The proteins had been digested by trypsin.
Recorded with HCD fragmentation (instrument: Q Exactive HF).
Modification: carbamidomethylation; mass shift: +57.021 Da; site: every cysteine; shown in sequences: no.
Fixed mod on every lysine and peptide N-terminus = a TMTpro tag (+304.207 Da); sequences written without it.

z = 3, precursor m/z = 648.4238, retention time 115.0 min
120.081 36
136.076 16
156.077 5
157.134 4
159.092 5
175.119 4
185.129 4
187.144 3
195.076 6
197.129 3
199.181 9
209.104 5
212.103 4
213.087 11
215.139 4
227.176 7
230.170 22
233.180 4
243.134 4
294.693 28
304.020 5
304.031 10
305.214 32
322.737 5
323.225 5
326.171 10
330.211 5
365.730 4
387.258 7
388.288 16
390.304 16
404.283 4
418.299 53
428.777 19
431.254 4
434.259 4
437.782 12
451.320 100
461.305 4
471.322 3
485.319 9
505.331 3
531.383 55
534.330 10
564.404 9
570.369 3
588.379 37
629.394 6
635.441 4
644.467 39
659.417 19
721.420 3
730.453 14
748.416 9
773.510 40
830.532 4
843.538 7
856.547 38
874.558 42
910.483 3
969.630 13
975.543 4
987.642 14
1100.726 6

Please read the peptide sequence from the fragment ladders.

Precursor neutral mass is 1942.250 Da (m/z 648.4238, charge state 3+).

Reading from the C-terminal end, the y series starts at water plus a proton (19.018):
y1 451.320: +432.302 = K(+304.21)
y2 588.379: +137.059 = H
y3 659.417: +71.038 = A
y4 730.453: +71.036 = A
y5 843.538: +113.085 = L/I
From: last y ion; to: whole peptide (MH+); difference: 1099.72 = an unresolved gap

The b-ion series, read from the N-terminus, with a start of 1.007 (one proton):
b1 418.299: +417.292 = L/I with the terminal +304.21
b2 531.383: +113.084 = L/I
b3 644.467: +113.084 = L/I
b4 773.510: +129.043 = E
b5 874.558: +101.048 = T
b6 987.642: +113.084 = L/I
b7 1100.726: +113.084 = L/I

The assignment is ILLETLLLAAHK, and calculation gives its mass as 1942.248 Da. The masses do not tell L from I, so that choice is not read from the ladders.

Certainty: 99%
Ion assignments: y(1) = 451.320; y(2) = 588.379; y(2)++ = 294.693; y(3) = 659.417; y(3)++ = 330.211; y(4) = 730.453; y(4)++ = 365.730; y(5) = 843.538; b(1) = 418.299; b(2) = 531.383; b(3) = 644.467; b(4) = 773.510; b(5) = 874.558; b(6) = 987.642; b(7) = 1100.726; y(2)-H2O = 570.369; b(5)-H2O = 856.547; b(6)-H2O = 969.630; a(1) = 390.304; int(LA-CO) = 157.134; int(LA) = 185.129; int(TL-CO) = 187.144; int(TL-H2O) = 197.129; int(LL-CO) = 199.181; int(AH) = 209.104; int(TL) = 215.139; int(LL) = 227.176; int(LE) = 243.134; cleaved tag = 305.214